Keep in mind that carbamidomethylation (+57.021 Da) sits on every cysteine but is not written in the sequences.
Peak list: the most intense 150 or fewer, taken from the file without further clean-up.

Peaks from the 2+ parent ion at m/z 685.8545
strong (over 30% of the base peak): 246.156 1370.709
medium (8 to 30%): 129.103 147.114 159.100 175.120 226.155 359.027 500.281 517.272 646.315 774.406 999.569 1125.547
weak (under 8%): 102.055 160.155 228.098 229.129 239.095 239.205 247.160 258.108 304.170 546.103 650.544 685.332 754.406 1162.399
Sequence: AGENPKKEGVDAR
Assignment confidence: near certain
Competing matches: none found
Mods: none
Molecular formula: C56H95N19O21
Theoretical neutral mass: 1369.6950 Da
Error: -0.4 ppm
Intensity explained: 58%
Cleavages seen: 7 of 12
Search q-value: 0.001
Protein: Pre-rRNA-processing protein ESF1 (ESF1, Q06344)
Location: 2-14
Organism: Saccharomyces cerevisiae
Assignments:
246.16,y2
1125.55,b11
999.57,y9
175.12,y1
226.16,int(PK)
774.41,y7
646.32,y6
500.28,y9++
517.27,y5
258.11,b3
102.06,immonium E
247.16,y2 isotope
229.13,y2-NH3

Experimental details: Organisms in this study: Chlamydomonas reinhardtii and Saccharomyces cerevisiae. Sample conditions: material: cell lysate; medium: full medium with 2% glucose; extract: GFP-Trap co-immunoprecipitation, on-bead tryptic digest. Cleaved with trypsin. Instrument for these spectra: Q Exactive HF. The peak lists were processed by MaxQuant, which moves fragments of known charge to their 1+ m/z.